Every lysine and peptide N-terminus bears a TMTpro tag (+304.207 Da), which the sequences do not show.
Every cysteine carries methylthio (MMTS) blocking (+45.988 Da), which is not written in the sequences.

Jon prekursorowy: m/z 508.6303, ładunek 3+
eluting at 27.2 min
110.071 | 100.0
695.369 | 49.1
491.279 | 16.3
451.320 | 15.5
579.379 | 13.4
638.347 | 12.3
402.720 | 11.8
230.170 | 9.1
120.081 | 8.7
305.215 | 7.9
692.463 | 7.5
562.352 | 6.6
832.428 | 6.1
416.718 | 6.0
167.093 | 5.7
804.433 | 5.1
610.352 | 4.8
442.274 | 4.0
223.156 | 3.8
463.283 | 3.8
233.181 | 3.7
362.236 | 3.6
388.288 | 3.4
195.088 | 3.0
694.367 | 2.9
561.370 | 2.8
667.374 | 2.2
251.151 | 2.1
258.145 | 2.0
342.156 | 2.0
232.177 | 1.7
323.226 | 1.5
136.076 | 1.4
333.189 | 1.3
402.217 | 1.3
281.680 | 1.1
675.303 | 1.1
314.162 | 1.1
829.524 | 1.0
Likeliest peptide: GEFGHIQK
Estimated probability: 99%
Alternative assignments: -
Formula: C57[13C]14H112N14[15N]4O18; Precursor error: -4.1 ppm; Intensity explained: 86%; Source protein: CCHC-type zinc finger nucleic acid binding protein (CNBP, P62633); Residues: 123-130; Taxon: Homo sapiens; Precursor neutral mass: 1522.869 Da
Identified fragments: [(110.071, "immonium H"), (120.081, "immonium F"), (167.093, "int. GH-CO"), (195.088, "int. GH"), (223.156, "int. HI-CO"), (251.151, "int. HI"), (281.680, "y2-NH3(2+)"), (305.215, "cleaved tag"), (342.156, "int. FGH"), (362.236, "b1"), (416.718, "b5(2+)"), (451.320, "y1"), (463.283, "a2"), (491.279, "b2"), (561.370, "y2-H2O"), (562.352, "y2-NH3"), (579.379, "y2"), (610.352, "a3"), (638.347, "b3"), (667.374, "a4"), (692.463, "y3"), (695.369, "b4"), (804.433, "a5"), (829.524, "y4"), (832.428, "b5")]

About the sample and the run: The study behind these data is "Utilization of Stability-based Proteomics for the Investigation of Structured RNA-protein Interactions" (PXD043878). The biological source of the sample is Homo sapiens. Sample details: strain: LNCaP; material: nuclear lysate. Cleaved with trypsin. Fragment spectra were generated by HCD and measured on Orbitrap Exploris 480.